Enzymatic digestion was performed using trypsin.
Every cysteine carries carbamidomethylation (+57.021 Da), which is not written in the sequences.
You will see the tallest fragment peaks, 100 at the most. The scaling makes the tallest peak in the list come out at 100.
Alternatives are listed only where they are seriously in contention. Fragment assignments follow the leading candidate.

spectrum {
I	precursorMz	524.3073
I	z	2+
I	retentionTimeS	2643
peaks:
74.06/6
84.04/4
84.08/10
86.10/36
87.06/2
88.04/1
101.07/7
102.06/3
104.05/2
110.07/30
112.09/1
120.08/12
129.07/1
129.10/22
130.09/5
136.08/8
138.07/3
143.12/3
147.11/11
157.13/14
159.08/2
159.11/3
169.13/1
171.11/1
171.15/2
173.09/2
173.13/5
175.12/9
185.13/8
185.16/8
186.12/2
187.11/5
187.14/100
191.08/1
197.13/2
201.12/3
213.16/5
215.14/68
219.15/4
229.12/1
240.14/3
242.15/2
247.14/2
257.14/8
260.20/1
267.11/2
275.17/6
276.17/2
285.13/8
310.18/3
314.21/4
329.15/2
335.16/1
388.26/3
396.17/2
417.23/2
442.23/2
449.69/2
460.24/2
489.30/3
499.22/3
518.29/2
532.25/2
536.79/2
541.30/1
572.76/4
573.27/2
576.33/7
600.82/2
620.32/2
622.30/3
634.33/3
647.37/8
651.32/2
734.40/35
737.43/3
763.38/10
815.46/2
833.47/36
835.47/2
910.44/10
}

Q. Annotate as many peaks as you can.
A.
147.11 y1 +K
275.17 y2 +Q
388.26 y3 +L
489.30 y4 +T
576.33 y5 +S
647.37 y6 +A
734.40 y7 +S
833.47 y8 +V
215.14 b2 +TL
314.21 b3 +V
129.10 y1-H2O
130.09 y1-NH3
815.46 y8-H2O
197.13 b2-H2O
541.30 b6-H2O
74.06 a1
187.14 a2
159.08 int SA
159.11 int VS-CO
185.16 int LV-CO
187.11 int VS
213.16 int LV
242.15 int LQ
84.04 imm(Q-NH3)
84.08 imm(K-NH3)
86.10 imm(L/I)
101.07 imm(Q)

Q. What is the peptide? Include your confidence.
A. TLVSASTLQK
Assignment confidence: 0.99

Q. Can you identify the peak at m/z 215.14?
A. The ion observed at m/z 215.14 is b2. It represents the first 2 residues (TL), charge 1+.

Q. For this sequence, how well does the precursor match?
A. Error +2.7 ppm vs. calculated m/z 524.3059.

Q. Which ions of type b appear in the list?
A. b2 and b3.

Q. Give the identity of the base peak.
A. Ion: a2. m/z: 187.14. Corresponds to the first 2 residues (TL), charge 1+, minus CO.